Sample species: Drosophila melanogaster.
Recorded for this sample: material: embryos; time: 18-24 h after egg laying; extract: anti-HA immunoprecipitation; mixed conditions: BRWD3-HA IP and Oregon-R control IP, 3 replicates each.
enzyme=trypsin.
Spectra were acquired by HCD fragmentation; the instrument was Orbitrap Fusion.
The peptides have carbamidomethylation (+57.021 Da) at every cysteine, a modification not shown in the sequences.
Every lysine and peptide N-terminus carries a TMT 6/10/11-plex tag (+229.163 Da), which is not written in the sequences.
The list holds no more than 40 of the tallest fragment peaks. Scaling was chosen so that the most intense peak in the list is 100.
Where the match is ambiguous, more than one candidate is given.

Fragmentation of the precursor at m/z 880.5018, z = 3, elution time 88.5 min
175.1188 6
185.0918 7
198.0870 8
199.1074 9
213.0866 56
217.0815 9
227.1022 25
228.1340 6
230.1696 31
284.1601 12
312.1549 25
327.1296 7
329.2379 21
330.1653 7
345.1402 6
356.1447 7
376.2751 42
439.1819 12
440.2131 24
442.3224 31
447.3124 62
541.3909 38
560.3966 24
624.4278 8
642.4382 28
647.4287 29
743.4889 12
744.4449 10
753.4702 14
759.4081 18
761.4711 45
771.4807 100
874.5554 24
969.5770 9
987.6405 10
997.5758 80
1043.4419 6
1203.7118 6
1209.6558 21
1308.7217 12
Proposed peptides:
1. VIVTEPEPDVQSELLNSLAK (0.99)
Elemental formula: C112[13C]8H201N25[15N]2O38 | Calculated monoisotopic mass: 2638.4835 Da | Error: +0.0 ppm | Explained intensity: 94% | Bond coverage: 16 of 19 | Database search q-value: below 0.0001 | Taxon: Drosophila melanogaster | Measured neutral mass: 2638.484 Da
Assignments:
185.09  internal PD-CO
199.11  internal EP-CO
213.09  internal PD
217.08  internal SE
227.10  internal EP
228.13  internal VQ
230.17  intact tag
312.15  internal PDV
327.13  internal QSE-H2O
329.24  b1
330.17  internal VTE
345.14  internal QSE
356.14  internal EPE
376.28  y1
439.18  internal PEPD
440.21  internal PDVQ
442.32  b2
447.31  y2
541.39  b3
560.40  y3
624.43  b4-H2O
642.44  b4
647.43  y4
743.49  a5
744.44  y5-NH3
753.47  b5-H2O
761.47  y5
771.48  b5
874.56  y6
969.58  a7
987.64  y7
997.58  b7
1203.71  y9
1209.66  b9
1308.72  b10